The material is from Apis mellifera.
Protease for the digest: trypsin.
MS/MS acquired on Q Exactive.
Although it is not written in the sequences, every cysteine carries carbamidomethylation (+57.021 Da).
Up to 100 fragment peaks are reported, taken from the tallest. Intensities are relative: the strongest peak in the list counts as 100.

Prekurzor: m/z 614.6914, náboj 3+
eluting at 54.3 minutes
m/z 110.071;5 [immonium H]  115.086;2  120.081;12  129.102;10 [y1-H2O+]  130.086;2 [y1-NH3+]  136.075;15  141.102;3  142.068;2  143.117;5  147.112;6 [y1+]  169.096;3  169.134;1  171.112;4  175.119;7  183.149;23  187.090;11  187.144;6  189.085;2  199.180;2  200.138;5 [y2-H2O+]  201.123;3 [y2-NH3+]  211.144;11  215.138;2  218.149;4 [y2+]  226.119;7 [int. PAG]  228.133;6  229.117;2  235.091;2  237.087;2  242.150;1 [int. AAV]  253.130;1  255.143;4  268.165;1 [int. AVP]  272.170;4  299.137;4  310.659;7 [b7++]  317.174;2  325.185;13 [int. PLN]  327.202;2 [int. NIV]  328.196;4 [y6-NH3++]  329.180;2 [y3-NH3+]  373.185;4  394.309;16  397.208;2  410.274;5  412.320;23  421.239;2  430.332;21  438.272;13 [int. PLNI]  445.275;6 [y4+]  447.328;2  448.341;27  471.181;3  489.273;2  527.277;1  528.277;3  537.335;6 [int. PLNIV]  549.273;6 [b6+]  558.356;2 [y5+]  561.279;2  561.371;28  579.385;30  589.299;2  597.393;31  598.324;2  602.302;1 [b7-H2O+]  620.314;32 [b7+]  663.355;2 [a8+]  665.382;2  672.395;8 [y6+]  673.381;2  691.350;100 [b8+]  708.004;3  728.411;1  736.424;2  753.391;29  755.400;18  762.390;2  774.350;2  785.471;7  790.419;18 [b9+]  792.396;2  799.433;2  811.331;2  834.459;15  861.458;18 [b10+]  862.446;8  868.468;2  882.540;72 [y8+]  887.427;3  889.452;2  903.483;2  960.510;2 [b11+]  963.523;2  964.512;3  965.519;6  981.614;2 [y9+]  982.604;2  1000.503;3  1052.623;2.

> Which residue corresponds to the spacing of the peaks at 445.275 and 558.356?
The gap comes to 113.081. The residue that fits is leucine or isoleucine (L/I), residue mass 113.084.

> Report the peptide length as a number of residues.
Length: 19 residues.

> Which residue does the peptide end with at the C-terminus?
K, that is, lysine.

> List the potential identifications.
HVSPAGAAVAVPLNIVQAK 99%

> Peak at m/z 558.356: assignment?
At m/z 558.356 the ion is y5+, which denotes the last 5 residues (IVQAK), charge 1+.